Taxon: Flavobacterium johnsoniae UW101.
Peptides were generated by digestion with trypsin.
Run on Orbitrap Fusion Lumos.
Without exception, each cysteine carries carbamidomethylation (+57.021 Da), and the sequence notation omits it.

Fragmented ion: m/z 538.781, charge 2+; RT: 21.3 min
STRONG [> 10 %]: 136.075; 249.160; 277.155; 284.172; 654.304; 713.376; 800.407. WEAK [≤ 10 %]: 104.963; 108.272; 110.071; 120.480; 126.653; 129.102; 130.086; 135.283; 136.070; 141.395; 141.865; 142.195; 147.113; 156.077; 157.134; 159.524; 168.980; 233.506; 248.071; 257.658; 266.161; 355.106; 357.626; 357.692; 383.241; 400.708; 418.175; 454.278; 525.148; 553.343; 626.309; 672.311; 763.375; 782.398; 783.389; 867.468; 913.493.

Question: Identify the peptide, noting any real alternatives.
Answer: {"YISCVAVHK": "very strong, 99%"}

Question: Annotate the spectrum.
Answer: {"147.113": "y1", "284.172": "y2", "383.241": "y3", "454.278": "y4", "553.343": "y5", "713.376": "y6", "800.407": "y7", "400.708": "y7++", "913.493": "y8", "277.155": "b2", "129.102": "y1-H2O", "130.086": "y1-NH3", "266.161": "y2-H2O", "782.398": "y7-H2O", "783.389": "y7-NH3", "249.160": "a2", "248.071": "int(SC)", "418.175": "int(SCVA)", "110.071": "imm H", "136.075": "imm Y"}

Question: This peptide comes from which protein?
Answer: YD repeat protein (Fjoh_2667, A5FDH9), residues 820 to 828.

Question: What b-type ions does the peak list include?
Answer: b2.

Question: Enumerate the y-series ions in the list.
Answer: y1, y2, y3, y4, y5, y6, y7 and y8.